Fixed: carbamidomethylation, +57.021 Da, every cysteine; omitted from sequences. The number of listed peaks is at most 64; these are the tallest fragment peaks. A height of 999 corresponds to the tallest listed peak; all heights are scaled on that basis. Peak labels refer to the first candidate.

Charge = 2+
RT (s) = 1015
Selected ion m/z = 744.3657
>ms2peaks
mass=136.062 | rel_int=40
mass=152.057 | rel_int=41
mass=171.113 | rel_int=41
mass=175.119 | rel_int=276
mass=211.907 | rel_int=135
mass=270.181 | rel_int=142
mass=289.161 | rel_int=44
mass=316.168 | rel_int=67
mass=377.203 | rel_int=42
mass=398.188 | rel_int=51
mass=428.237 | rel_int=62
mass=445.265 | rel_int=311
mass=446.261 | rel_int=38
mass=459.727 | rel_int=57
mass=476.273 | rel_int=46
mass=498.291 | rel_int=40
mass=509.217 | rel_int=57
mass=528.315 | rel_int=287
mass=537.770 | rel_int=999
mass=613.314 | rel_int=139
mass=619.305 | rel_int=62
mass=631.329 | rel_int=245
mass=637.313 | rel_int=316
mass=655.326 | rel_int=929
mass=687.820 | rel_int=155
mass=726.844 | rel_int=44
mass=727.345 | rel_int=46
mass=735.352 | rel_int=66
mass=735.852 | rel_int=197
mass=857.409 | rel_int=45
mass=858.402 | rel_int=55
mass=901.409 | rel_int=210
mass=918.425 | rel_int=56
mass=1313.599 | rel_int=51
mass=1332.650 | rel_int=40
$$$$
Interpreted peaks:
ion	m/z
y1	175.119
y3	445.265
y5	631.329
y8	918.425
y8(2+)	459.727
y10(2+)	537.770
y13(2+)	687.820
b2	171.113
b9	857.409
b13	1313.599
y3-NH3	428.237
y5-H2O	613.314
y8-NH3	901.409
precursor-H2O(2+)	735.352
precursor-NH3(2+)	735.852
ID: IGQDGVATDADNRR
Assignment confidence: high, 99%
Theoretical neutral mass: 1486.7124 Da | Precursor mass error: +3.0 ppm | Matched intensity: 54% | Backbone bonds with an ion: 7 of 13 | Order not shown by the fragments: Q3-D4, G5-V6, A7-D9, A10-D11, N12-R13

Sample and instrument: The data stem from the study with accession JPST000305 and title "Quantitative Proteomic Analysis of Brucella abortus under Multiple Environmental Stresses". Source species: Brucella abortus. Experimental condition: strain: 104-M; material: cells. Digestion of the proteins employed trypsin. Instrument = Q Exactive.